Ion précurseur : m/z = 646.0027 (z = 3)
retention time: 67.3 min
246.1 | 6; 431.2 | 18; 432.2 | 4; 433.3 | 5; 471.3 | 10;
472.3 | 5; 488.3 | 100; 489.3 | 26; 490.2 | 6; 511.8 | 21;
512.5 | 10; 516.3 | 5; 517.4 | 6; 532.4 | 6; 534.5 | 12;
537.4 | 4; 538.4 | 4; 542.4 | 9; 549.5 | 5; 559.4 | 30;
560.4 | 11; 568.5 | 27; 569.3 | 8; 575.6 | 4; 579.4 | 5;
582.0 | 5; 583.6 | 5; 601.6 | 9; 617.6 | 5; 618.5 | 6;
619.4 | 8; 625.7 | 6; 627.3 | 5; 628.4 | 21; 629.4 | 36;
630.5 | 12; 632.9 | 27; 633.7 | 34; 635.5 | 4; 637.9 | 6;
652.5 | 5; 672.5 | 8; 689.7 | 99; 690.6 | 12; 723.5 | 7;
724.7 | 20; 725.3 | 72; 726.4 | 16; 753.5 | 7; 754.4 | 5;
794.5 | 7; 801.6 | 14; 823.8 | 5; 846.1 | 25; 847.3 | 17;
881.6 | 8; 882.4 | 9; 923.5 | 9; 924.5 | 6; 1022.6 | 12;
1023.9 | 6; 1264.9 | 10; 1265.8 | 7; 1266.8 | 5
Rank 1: VM(+15.99)EYLAAEVLELAGNAAR
Reliability: 99%
Other candidates: none
Modified residues: oxidation on M2 | Monoisotopic mass: 1934.9772 Da | Mass error: +4.7 ppm | Explained intensity: 59% | Precursor neutral mass: 1934.986 Da | Stretches of unproven order: V1-L5, N15-A16
Assignments: 246.1 = y2 | 431.2 = y4 | 432.2 = y4 13C | 471.3 = y5-NH3 | 488.3 = y5 | 489.3 = y5 13C | 511.8 = b9(2+) | 542.4 = y6-NH3 | 559.4 = y6 | 560.4 = y6 13C | 568.5 = b10(2+) | 632.9 = b11(2+) | 652.5 = b5 | 672.5 = y7 | 689.7 = b12(2+) | 723.5 = b6 | 725.3 = b13(2+) | 753.5 = b14(2+) | 794.5 = b7 | 801.6 = y8 or b15-H2O(2+) | 881.6 = b17(2+) | 923.5 = b8 | 924.5 = b8 13C | 1022.6 = b9

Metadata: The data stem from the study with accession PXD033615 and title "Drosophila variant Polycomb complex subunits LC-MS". Source species: Drosophila melanogaster. Experimental condition: material: embryo nuclear extract; time: 12 to 24 h embryos; treatment: bait Jarid2; genotype: BioTAP-tagged transgenic line; method: BioTAP-XL affinity purification. enzyme=trypsin. Fragmentation was done with CID. Fragment masses are of low resolution, good to about 0.5 m/z.